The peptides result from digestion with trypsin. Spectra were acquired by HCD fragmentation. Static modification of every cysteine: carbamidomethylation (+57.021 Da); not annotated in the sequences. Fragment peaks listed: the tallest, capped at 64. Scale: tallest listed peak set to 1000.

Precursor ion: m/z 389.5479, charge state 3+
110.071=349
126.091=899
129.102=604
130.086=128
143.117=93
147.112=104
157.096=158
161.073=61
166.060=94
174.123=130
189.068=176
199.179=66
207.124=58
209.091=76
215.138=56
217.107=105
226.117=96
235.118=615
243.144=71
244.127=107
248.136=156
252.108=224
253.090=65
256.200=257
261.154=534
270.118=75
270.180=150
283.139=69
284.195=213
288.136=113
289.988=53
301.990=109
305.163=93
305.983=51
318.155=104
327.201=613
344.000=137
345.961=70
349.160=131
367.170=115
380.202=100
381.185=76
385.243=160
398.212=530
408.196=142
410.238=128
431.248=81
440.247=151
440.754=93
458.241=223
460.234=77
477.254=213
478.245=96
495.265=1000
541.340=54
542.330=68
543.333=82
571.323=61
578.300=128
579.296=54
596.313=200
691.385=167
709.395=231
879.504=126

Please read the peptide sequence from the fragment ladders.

The precursor ion at m/z 389.5479 carries charge 3+, so its neutral mass is 1165.622 Da.

y series | from C-terminus | start H2O + H+ (19.018):
y1 147.112: +128.094 = K
y2 261.154: +114.042 = N
y3 398.212: +137.058 = H
y4 495.265: +97.053 = P
y5 596.313: +101.048 = T
y6 709.395: +113.082 = L/I
The gap from the last y ion to the whole peptide (MH+) is 457.23, which corresponds to a gap, left open

b series | from N-terminus | start H+ (1.007):
b ion 458.241: +457.234 = a gap, left open
b ion 571.323: +113.082 = L/I

Combined: [457.234 Da]LTPHNK. These steps give only the mass of each gap. L is written for L/I.

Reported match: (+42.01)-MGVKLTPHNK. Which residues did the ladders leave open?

Gap 457.234 -> (+42.01)-MGVK (457.236)
Total: 1165.628 Da calculated, 1165.622 Da from the precursor.

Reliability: fairly confident, 85%
Other possibilities: MGVK(+42.01)LTPHNK [doubtful, 15%]
Explained peaks for the first candidate: 147.11 = y1, 261.15 = y2, 398.21 = y3, 495.27 = y4, 248.14 = y4^2, 596.31 = y5, 709.40 = y6, 458.24 = b4, 571.32 = b5, 129.10 = y1-H2O, 130.09 = y1-NH3, 243.14 = y2-H2O, 244.13 = y2-NH3, 380.20 = y3-H2O, 381.19 = y3-NH3, 477.25 = y4-H2O, 578.30 = y5-H2O, 691.39 = y6-H2O, 543.33 = a5, 349.16 = int(PHN), 110.07 = Imm-H